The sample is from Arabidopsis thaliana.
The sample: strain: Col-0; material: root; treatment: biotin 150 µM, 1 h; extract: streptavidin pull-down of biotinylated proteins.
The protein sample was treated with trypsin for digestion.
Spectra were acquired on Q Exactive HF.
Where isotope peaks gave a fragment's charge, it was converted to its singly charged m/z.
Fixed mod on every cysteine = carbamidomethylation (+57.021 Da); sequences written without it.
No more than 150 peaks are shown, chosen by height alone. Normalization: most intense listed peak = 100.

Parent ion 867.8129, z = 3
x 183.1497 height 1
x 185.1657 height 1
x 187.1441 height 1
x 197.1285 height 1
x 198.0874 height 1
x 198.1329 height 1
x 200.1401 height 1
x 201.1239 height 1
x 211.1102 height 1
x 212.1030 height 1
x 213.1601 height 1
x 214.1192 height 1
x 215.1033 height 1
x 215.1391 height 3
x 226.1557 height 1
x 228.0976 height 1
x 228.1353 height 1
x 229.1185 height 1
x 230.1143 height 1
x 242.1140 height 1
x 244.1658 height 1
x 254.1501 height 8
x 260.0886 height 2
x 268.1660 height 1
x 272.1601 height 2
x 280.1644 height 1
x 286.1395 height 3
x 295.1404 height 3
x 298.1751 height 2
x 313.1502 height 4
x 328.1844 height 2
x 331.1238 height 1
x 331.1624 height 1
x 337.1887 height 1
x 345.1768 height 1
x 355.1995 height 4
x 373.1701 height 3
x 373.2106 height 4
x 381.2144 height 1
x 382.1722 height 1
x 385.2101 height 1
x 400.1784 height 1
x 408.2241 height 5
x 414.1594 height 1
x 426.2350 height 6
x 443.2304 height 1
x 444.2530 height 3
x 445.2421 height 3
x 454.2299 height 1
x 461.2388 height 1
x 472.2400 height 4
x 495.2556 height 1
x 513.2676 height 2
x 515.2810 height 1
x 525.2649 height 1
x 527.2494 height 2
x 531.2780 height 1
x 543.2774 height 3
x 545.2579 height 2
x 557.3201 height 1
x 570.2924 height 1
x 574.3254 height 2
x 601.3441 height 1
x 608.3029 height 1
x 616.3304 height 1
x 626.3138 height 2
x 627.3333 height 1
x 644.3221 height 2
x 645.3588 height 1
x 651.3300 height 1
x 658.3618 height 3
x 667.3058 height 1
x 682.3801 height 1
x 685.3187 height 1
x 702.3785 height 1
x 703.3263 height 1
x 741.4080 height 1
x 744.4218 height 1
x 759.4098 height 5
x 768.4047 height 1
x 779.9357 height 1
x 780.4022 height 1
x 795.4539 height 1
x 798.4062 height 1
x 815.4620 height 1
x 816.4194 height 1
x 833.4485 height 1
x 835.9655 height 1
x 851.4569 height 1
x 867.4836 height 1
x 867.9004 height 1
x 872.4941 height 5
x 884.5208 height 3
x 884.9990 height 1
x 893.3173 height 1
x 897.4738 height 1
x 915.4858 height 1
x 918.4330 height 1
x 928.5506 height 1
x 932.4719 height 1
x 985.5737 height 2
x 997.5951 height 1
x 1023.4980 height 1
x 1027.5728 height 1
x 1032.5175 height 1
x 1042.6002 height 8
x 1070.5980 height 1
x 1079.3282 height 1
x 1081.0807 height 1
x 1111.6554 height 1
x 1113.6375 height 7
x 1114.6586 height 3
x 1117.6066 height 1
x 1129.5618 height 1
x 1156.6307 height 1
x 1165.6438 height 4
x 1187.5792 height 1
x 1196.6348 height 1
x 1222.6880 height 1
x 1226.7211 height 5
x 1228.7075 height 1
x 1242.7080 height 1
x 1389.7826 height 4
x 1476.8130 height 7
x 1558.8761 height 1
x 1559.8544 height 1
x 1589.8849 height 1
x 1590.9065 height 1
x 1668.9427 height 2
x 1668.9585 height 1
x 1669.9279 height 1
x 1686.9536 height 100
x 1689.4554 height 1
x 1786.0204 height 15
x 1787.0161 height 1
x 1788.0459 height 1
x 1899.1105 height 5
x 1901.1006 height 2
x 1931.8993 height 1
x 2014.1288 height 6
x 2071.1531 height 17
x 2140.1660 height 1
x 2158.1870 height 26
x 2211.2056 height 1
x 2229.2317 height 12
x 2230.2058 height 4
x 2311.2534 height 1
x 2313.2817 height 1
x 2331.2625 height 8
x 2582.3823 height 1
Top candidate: GTITASGDLVPLSYIAGLLTGRPNSK
Chance of being right: 99%
Alternatives: none close
Modified residues: none
Molecular formula: C115H193N31O37
Monoisotopic mass: 2600.4174 Da
Precursor mass error: -0.2 ppm
Bonds covered: 20 of 25
Measured neutral mass: 2600.417 Da
Stretches of unproven order: G1-I3, P23-K26
Peaks accounted for: [(185.1657, "LV-CO internal"), (187.1441, "TI-CO internal"), (197.1285, "VP internal"), (198.1329, "VP internal iso1"), (201.1239, "LS internal"), (212.1030, "PN internal"), (213.1601, "LV internal"), (214.1192, "y4-H2O++"), (215.1391, "TI internal"), (229.1185, "DL internal"), (244.1658, "a3"), (254.1501, "b3-H2O"), (260.0886, "SGD internal"), (272.1601, "b3"), (280.1644, "PLS-H2O internal"), (286.1395, "GDL internal"), (298.1751, "PLS internal"), (328.1844, "DLV internal"), (331.1238, "ASGD internal"), (331.1624, "y3-NH3"), (355.1995, "b4-H2O"), (373.1701, "SGDL internal"), (373.2106, "b4"), (385.2101, "GDLV internal"), (426.2350, "b5-H2O"), (445.2421, "y4"), (461.2388, "PLSY internal"), (513.2676, "b6-H2O"), (531.2780, "b6"), (557.3201, "y11++"), (570.2924, "b7-H2O"), (574.3254, "PLSYI internal"), (601.3441, "y5"), (645.3588, "PLSYIA internal"), (658.3618, "y6"), (685.3187, "b8-H2O"), (703.3263, "b8"), (759.4098, "y7"), (795.4539, "y15++"), (798.4062, "b9-H2O"), (872.4941, "y8"), (884.9990, "y17-NH3++"), (897.4738, "b10-H2O"), (915.4858, "b10"), (985.5737, "y9"), (1027.5728, "y20-NH3++"), (1042.6002, "y10"), (1113.6375, "y11"), (1156.6307, "y23-H2O++"), (1165.6438, "y23++"), (1226.7211, "y12"), (1389.7826, "y13"), (1476.8130, "y14"), (1668.9427, "y16-H2O"), (1686.9536, "y16"), (1786.0204, "y17"), (1787.0161, "y17 iso1"), (1899.1105, "y18"), (2014.1288, "y19"), (2071.1531, "y20"), (2140.1660, "b22-NH3"), (2158.1870, "y21"), (2211.2056, "y22-H2O"), (2229.2317, "y22")]